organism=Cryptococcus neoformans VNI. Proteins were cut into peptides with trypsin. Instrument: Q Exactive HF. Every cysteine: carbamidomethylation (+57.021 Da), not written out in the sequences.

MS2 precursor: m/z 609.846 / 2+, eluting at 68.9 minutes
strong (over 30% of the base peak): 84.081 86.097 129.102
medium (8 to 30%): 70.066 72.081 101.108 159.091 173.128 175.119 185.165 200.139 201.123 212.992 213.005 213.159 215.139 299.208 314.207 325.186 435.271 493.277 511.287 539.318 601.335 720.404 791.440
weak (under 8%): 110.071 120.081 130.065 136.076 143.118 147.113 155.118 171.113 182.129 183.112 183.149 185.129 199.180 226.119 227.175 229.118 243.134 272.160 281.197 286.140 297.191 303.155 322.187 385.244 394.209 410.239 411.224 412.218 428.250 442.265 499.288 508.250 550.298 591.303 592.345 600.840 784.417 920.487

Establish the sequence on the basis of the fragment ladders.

Neutral precursor mass: 1217.677 Da, from m/z 609.846 at charge 2+.

y ions read from the C-terminal end; the starting point is water plus a proton (19.018):
y1 175.119: +156.101 = R
y2 322.187: +147.068 = F
y3 435.271: +113.084 = L/I
y4 550.298: +115.027 = D
y6 720.404: +170.106 = a mass that would fit A + V, or G + L/I
y7 791.440: +71.036 = A
y8 920.487: +129.047 = E
Gap between the last y ion and the whole peptide (MH+): 298.20 = unidentified residues

From a start of one proton (1.007), the b ions read from the N-terminal end:
b2 200.139: +199.132 = a mass that would fit A + K
b3 299.208: +99.069 = V
b4 428.250: +129.042 = E
b5 499.288: +71.038 = A
b 784.417: +285.129 = a mass that would fit E + R, or V + W
Last b -> MH+ - H2O (whole peptide): 416.26 = unidentified residues

Together the steps give [gap 199.132]VEA[gap 170.106]DLFR, with each open stretch written as its mass. L is written for L/I.

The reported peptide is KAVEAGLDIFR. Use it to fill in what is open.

199.132 = KA (calculated 199.132)
170.106 = GL (calculated 170.106)
Calculated mass 1217.677 Da; observed 1217.677 Da.

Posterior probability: 99%
Ion assignments: 175.119 [y1+], 322.187 [y2+], 435.271 [y3+], 550.298 [y4+], 720.404 [y6+], 791.440 [y7+], 920.487 [y8+], 200.139 [b2+], 299.208 [b3+], 428.250 [b4+], 499.288 [b5+], 784.417 [b8+], 182.129 [b2-H2O+], 183.112 [b2-NH3+], 281.197 [b3-H2O+], 410.239 [b4-H2O+], 411.224 [b4-NH3+], 101.108 [a1+], 600.840 [prec-H2O++], 601.335 [prec-NH3++], 286.140 [int GLD], 72.081 [immonium V], 84.081 [immonium K-NH3], 86.097 [immonium L/I], 120.081 [immonium F]